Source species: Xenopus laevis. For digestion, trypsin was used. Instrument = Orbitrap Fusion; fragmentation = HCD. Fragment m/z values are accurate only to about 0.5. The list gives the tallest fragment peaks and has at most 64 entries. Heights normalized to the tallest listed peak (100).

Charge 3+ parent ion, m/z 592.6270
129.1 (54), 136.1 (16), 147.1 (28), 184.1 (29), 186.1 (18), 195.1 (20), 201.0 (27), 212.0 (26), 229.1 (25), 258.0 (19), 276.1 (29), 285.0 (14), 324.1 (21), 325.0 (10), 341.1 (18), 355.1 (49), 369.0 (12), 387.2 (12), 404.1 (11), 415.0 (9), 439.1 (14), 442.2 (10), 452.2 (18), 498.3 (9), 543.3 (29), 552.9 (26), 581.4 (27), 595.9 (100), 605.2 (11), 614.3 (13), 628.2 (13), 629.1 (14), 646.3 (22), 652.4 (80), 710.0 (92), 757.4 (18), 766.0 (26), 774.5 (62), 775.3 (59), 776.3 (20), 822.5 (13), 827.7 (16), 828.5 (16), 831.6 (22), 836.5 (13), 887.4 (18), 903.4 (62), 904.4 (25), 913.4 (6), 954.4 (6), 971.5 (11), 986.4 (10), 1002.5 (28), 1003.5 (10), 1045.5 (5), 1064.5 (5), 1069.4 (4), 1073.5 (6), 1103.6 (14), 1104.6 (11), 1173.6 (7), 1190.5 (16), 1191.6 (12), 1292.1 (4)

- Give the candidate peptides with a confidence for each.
  NNEDLSTVKEELQEK
Reliability: almost certain, 99%

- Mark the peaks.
  y1-H2O	129.1
y1	147.1
a2	201.0
b2-NH3	212.0
b2	229.1
y2	276.1
b3-NH3	341.1
y3	404.1
y7++	452.2
y9-H2O++	543.3
y10++	595.9
y5	646.3
y11++	652.4
y12++	710.0
y6-H2O	757.4
y13++	774.5
y14-H2O++	822.5
y14++	831.6
y7	903.4
y7 isotope	904.4
y8	1002.5
y8 isotope	1003.5
y9	1103.6
y9 isotope	1104.6
y10-NH3	1173.6
y10	1190.5
y10 isotope	1191.6

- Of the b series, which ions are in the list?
  b2.

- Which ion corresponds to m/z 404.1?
  That's y3 at m/z 404.1, in other words the last 3 residues (QEK), charge 1+.

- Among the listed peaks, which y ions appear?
  y1, y2, y3, y5, y7, y8, y9, y10, y11, y12, y13 and y14.

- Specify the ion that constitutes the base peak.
  m/z 595.9: y10++, the last 10 residues (STVKEELQEK), charge 2+.